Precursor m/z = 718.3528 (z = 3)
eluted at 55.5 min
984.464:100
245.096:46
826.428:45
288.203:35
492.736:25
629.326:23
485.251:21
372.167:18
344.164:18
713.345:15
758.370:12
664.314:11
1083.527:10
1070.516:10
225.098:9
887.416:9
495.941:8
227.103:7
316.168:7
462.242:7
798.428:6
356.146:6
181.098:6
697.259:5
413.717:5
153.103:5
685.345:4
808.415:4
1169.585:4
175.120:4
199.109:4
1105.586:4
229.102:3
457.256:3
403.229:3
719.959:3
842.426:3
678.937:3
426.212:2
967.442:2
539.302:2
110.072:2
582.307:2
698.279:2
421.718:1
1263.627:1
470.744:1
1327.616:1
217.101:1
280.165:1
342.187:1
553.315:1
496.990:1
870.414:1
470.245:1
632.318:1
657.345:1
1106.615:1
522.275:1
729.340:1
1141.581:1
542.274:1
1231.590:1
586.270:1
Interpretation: SHFLPMLPM(ox)VPEEPEDLR (99%)
Mods: oxidation on M9; Formula: C96H149N23O29S2; Calculated mass: 2152.0333 Da; Precursor error: +1.5 ppm; Explained intensity: 88%; Bonds covered: 15 of 17; Observed mass: 2152.037 Da; Order not shown by the fragments: S1-H2, P14-E15
Peak assignments: 110.072 imm H, 175.120 y1, 199.109 int. PE-CO, 217.101 int. PM(ox)-CO, 225.098 b2, 227.103 int. PE, 229.102 int. PM, 245.096 int. PM(ox), 288.203 y2, 342.187 int. LPM, 344.164 int. PM(ox)V, 356.146 int. PEE, 372.167 b3, 403.229 y3, 413.717 b7 2+, 457.256 a4, 462.242 b8 2+, 485.251 b4, 492.736 y8 2+, 542.274 y9 2+, 582.307 b5, 586.270 int. PMLPM(ox), 629.326 y5, 632.318 y11-CH4SO 2+, 664.314 y11 2+, 685.345 a6, 713.345 b6, 758.370 y6, 808.415 b7-H2O, 826.428 b7, 887.416 y7, 967.442 y8-NH3, 984.464 y8, 1070.516 b9, 1083.527 y9, 1105.586 b10-CH4SO, 1169.585 b10, 1263.627 y11-CH4SO, 1327.616 y11

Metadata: Derived from Homo sapiens. Which fragmentation method? HCD.